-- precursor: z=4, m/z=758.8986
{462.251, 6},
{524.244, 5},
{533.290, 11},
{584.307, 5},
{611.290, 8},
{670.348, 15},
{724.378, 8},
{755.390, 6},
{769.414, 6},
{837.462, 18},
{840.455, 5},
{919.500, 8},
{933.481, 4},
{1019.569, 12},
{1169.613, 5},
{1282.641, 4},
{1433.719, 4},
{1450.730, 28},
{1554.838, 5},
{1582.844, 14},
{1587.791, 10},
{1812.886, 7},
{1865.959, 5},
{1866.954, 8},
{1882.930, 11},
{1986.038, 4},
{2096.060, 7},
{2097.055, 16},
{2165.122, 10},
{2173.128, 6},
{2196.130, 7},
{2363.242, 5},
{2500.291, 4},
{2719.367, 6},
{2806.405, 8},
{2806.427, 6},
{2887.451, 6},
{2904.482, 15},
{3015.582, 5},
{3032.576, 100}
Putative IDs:
1. LLSHC[Carbamidomethyl]LLVTLASHHPADFT[Dehydrated]PAVHASLDK (confidence 0.75)
Labelled peaks: y4 462.25; y5 533.29; y6 670.35; y7 769.41; y8 840.46; y11++ 584.31; y12 1282.64; y14 1450.73; y15 1587.79; y18 1882.93; y20 2097.06; y21 2196.13; y25 2719.37; y26 2806.41; b5 611.29; b6 724.38; b7 837.46; b14 1582.84; b17 1865.96; b17++ 933.48; b19 2096.06; b21+++ 755.39; b22 2363.24; b23 2500.29; y9-H2O 919.50; y14-NH3 1433.72; b9-H2O 1019.57; prec 3032.58; b17 M+1 1866.95

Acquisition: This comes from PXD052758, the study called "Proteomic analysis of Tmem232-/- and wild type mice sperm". The sample was sourced from Mus musculus. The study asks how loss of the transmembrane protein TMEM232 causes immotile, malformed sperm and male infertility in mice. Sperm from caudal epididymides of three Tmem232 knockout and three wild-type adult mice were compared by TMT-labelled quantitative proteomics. Sample details: material: sperm from caudal epididymis; time: 8 weeks old; multiplexed genotypes: Tmem232 knockout and wild type. Proteolysis was carried out with trypsin. Data were collected on timsTOF Pro. Multiply charged fragments may be listed at their singly charged m/z, since the data were charge-deconvoluted.